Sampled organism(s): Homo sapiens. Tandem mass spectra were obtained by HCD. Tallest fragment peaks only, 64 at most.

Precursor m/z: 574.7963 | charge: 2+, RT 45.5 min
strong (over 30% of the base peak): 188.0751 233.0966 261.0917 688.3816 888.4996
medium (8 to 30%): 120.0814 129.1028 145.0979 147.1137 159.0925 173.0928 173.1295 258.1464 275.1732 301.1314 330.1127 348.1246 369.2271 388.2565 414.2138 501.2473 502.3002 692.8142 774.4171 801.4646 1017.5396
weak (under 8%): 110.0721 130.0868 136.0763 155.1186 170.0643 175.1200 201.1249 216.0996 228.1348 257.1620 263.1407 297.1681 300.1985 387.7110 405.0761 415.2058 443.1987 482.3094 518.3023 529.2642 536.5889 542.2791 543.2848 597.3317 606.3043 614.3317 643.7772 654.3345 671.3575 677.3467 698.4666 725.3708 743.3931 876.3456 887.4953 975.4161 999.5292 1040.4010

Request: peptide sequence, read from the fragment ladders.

In neutral form, the 2+ precursor at m/z 574.7963 has a mass of 1147.578 Da.

y series, reading in from the C-terminus, initial value water plus a proton (19.018):
y1 147.1137: +128.0959 = K
y2 275.1732: +128.0595 = Q
y3 388.2565: +113.0833 = L/I
y4 502.3002: +114.0437 = N
y5 688.3816: +186.0814 = W
y6 801.4646: +113.0830 = L/I
y7 888.4996: +87.0350 = S
y8 1017.5396: +129.0400 = E
Whole peptide (MH+) minus the last y ion: 131.05 = M

For the b series, read from the N-terminus and start from a proton (1.007):
b2 261.0917: +260.0844 = a gap that may be E + M (this step gives no order)
b3 348.1246: +87.0329 = S

Result: MESIWNLQK, 1147.570 Da (calculated). The mass differences alone cannot distinguish L from I.

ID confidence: almost certain, 99%
Fragment matches:
- 147.11: y1 +K
- 275.17: y2 +Q
- 388.26: y3 +L
- 502.30: y4 +N
- 688.38: y5 +W
- 801.46: y6 +I
- 888.50: y7 +S
- 1017.54: y8 +E
- 261.09: b2 +ME
- 348.12: b3 +S
- 129.10: y1-H2O
- 130.09: y1-NH3
- 257.16: y2-H2O
- 258.15: y2-NH3
- 671.36: y5-NH3
- 999.53: y8-H2O
- 330.11: b3-H2O
- 443.20: b4-H2O
- 233.10: a2
- 173.13: SI-CO internal
- 201.12: SI internal
- 228.13: NL internal
- 301.13: WN internal
- 414.21: IWN internal
- 501.25: SIWN internal
- 542.28: WNLQ internal
- 159.09: imm W